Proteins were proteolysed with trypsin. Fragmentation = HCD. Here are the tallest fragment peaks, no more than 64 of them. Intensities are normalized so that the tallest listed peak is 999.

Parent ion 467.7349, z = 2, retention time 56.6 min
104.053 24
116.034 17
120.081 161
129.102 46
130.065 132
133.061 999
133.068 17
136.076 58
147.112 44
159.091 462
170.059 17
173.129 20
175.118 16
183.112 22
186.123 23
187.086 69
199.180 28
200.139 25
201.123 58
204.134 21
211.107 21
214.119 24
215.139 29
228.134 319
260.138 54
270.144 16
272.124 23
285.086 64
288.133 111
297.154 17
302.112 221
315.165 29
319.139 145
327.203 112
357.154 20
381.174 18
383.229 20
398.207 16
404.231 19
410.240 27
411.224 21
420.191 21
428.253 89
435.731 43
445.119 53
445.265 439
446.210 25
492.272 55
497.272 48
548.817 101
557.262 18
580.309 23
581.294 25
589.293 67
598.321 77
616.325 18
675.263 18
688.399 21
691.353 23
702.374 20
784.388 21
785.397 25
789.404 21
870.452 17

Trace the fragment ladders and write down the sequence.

The precursor has m/z 467.7349 and charge 2+, which gives a neutral mass of 933.455 Da.

y ladder from the C-terminus, baseline water + proton = 19.018:
y1 133.061: +114.043 = N
y2 319.139: +186.078 = W
y3 420.191: +101.052 = T
The last y ion falls 514.27 short of MH+, which corresponds to a gap, left open

The b series is read from the N-terminus and starts from a proton (1.007):
b2 228.134: +227.127 = a gap (could be A + R, or L/I + N, or Q + V, in either order)
b3 327.203: +99.069 = V
b4 428.253: +101.050 = T
b6 616.325: +188.072 = a gap (could be G + M, or S + T, in either order)
Last b ion to whole peptide (MH+, less water): 300.13 = a gap (could be H + Y, or N + W, in either order)

Across the two ladders, b 428.253 to the complement of y 420.191: 87.03 = S

The steps fix [227.127]VTSTWN, where a mass stands for residues that they leave open.

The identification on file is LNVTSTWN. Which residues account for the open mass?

LN accounts for the 227.127 gap (calc. 227.127).
Total: 933.456 Da calculated, 933.455 Da from the precursor.

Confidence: very high
Labelled peaks: y1-NH3 at 116.03 | y1 at 133.06 | W immonium at 159.09 | VT-CO internal at 173.13 | VT-H2O internal at 183.11 | NV-CO internal at 186.12 | a2 at 200.14 | VT internal at 201.12 | b2-NH3 at 211.11 | NV internal at 214.12 | b2 at 228.13 | TW-CO internal at 260.14 | TW internal at 288.13 | NVT-H2O internal at 297.15 | y2-NH3 at 302.11 | NVT internal at 315.17 | y2 at 319.14 | b3 at 327.20 | b4-H2O at 410.24 | b4-NH3 at 411.22 | y3 at 420.19 | b4 at 428.25 | b5-H2O at 497.27 | b6-H2O at 598.32 | b6 at 616.33 | b7-H2O at 784.39